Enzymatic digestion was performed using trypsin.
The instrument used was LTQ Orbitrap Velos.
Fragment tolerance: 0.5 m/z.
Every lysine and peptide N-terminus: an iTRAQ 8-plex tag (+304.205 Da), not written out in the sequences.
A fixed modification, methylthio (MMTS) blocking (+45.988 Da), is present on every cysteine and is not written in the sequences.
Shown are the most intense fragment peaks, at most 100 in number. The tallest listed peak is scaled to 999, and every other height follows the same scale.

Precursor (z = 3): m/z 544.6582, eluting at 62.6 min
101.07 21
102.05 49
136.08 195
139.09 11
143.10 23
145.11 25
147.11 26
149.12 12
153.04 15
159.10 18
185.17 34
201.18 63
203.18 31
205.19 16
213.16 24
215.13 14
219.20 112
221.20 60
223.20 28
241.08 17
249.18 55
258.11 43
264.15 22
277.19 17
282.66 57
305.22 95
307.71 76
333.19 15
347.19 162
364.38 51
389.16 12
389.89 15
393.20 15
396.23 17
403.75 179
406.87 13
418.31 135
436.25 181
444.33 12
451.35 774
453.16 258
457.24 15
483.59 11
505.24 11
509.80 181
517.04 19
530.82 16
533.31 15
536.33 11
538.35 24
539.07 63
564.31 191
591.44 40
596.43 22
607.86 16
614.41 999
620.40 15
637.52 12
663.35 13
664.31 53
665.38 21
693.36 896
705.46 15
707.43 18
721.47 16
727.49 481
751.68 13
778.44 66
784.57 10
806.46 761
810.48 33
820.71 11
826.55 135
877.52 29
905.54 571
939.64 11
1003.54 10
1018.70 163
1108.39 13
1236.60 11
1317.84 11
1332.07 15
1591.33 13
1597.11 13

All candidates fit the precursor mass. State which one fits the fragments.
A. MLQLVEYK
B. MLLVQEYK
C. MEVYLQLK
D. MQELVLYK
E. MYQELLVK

Answer: D, MQELVLYK. The counts of b and y ions that match are 5 for A, 5 for B, 7 for C, 13 for D and 8 for E.

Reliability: near certain, 99%
Peak labels: Imm-Y = 136.08 | b2++ = 282.66 | y2++ = 307.71 | b3++ = 347.19 | y3++ = 364.38 | b4++ = 403.75 | b1+ = 436.25 | y1+ = 451.35 | b5++ = 453.16 | b6++ = 509.80 | b2+ = 564.31 | b7++ = 591.44 | y2-H2O+ = 596.43 | y2+ = 614.41 | b3+ = 693.36 | y3+ = 727.49 | b4+ = 806.46 | y4+ = 826.55 | b5+ = 905.54 | y5+ = 939.64 | b6+ = 1018.70